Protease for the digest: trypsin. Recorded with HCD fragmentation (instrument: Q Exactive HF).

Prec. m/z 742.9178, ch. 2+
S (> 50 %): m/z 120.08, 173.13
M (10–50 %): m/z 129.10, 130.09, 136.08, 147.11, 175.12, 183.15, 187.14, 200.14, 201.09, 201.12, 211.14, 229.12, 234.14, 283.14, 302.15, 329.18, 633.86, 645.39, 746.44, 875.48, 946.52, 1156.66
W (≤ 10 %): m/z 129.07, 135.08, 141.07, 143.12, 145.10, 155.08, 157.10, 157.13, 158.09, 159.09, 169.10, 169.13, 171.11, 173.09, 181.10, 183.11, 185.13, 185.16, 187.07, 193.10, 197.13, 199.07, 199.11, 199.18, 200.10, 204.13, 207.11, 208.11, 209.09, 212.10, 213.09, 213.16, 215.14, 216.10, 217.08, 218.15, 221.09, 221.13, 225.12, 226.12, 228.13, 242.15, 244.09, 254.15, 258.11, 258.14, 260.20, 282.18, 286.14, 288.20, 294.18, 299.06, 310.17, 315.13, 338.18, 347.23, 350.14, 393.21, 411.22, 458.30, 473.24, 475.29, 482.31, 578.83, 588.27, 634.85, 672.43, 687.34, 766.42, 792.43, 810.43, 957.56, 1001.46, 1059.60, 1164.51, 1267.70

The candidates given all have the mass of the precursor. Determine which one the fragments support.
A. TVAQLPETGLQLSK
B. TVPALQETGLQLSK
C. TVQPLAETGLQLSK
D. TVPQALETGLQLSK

(C)
Matched fragment ions of the b and y series: 8 for A, 8 for B, 13 for C and 9 for D.

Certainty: almost certain
Peak assignments: y1-18 129.10; y1-17 130.09; y1 147.11; a2 173.13; b2-18 183.11; b2 201.12; y2 234.14; internal PLA 282.18; b3 329.18; y3 347.23; internal PLAE 411.22; y4 475.29; y11^2 578.83; y12-18^2 633.86; y6 645.39; y7 746.44; y8 875.48; y9 946.52; y10 1059.60; y11 1156.66; y12-17 1267.70